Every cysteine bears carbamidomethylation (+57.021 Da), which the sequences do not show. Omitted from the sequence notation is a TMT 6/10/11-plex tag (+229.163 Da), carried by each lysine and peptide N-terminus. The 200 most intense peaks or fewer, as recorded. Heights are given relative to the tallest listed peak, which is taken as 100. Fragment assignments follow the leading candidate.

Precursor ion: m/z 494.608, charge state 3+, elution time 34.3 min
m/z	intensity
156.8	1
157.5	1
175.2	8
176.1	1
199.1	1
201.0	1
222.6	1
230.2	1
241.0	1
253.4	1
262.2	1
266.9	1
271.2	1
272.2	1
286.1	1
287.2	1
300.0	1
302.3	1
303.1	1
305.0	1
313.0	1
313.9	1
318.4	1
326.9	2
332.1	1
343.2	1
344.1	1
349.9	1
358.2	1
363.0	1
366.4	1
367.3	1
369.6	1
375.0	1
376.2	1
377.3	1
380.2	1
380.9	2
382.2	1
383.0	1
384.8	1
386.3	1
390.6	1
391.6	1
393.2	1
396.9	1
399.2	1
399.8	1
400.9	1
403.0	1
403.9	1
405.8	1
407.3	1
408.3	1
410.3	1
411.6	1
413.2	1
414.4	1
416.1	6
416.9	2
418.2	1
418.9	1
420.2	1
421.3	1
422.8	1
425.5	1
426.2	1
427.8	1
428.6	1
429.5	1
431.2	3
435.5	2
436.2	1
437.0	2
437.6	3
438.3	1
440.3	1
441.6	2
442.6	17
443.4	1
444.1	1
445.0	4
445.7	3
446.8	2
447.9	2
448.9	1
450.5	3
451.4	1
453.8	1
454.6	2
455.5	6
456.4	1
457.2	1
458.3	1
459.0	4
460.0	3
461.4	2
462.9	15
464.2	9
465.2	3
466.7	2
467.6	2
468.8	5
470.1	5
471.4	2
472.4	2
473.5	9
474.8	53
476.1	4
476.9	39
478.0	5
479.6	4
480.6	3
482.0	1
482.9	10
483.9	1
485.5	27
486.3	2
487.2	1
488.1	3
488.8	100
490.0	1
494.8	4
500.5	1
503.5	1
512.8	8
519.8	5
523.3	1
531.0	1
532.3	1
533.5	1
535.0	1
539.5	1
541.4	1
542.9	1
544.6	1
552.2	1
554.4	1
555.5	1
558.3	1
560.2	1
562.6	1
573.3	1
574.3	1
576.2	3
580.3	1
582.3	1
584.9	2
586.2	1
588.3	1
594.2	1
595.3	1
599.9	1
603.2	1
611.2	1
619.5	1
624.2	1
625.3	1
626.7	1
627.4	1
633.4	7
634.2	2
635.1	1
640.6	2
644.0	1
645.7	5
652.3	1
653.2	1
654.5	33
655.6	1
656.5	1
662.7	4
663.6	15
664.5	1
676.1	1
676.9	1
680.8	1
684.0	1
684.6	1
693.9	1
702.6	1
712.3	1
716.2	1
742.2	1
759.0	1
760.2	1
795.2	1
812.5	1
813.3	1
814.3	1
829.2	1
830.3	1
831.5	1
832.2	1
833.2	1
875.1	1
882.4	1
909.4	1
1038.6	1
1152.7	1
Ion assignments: [(175.2, "y1"), (455.5, "b5++"), (488.8, "p-H2O+++"), (519.8, "b6++"), (576.2, "b7++"), (654.5, "b8++")]
Suggested sequence: HREQEELRR 0.99
Modified residues: only the fixed ones
Calculated monoisotopic mass: 1480.8062 Da
Explained intensity: 28%
Bond coverage: 4 of 8
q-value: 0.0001
Protein: Paraspeckle component 1 (Pspc1, Q4KLH4)
Location: 365-373
Observed mass: 1480.802 Da
Residues whose order the peaks leave open: H1-E5

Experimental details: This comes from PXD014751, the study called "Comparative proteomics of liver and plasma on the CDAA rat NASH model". Taxon: Rattus norvegicus. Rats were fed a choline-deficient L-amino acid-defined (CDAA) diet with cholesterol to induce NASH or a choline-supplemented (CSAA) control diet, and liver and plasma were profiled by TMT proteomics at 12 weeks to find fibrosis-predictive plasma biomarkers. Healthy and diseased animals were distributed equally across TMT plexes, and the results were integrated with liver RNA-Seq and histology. The sample: strain: Han Wistar (RjHan:WI); time: 12 weeks on diet; diet: CDAA and CSAA animals mixed in one TMT plex. Proteolytic enzyme: trypsin. Data were collected with CID fragmentation on Orbitrap Fusion Lumos. Expect fragment mass errors of up to 0.5 m/z.